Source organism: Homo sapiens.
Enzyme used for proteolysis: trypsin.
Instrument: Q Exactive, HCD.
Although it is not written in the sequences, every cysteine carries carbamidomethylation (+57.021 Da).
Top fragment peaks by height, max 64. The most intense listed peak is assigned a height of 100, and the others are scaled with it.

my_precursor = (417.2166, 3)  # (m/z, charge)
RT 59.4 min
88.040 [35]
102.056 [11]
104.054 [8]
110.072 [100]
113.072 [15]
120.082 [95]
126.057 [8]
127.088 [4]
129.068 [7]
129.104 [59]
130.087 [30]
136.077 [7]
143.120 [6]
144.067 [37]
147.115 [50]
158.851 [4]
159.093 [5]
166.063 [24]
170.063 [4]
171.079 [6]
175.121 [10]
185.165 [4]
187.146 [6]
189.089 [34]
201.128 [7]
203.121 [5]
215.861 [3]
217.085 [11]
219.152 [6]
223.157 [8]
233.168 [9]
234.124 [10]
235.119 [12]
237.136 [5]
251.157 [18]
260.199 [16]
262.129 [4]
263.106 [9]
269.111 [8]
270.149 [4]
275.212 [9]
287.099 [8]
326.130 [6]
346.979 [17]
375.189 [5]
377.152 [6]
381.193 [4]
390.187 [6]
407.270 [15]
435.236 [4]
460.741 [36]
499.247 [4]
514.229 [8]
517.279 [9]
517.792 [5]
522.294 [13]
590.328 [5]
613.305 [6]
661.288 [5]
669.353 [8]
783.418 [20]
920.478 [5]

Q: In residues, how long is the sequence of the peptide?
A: Residue count: 10.

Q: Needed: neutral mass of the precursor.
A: 1248.628 Da, i.e. (m/z − 1.00728) × 3.

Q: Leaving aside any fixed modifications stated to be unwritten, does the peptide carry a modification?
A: No reportable modification.

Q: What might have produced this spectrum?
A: DTIHNFDFLK
Match probability: 0.99

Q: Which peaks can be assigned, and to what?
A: 88.040 -> a1, 110.072 -> H immonium, 120.082 -> F immonium, 129.104 -> y1-H2O, 130.087 -> y1-NH3, 147.115 -> y1, 189.089 -> a2, 217.085 -> b2, 260.199 -> y2, 263.106 -> internal-FD, 377.152 -> internal-NFD, 407.270 -> y3, 460.741 -> y7 2+, 517.279 -> y8 2+, 522.294 -> y4, 669.353 -> y5, 783.418 -> y6, 920.478 -> y7

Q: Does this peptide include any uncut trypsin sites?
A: None present.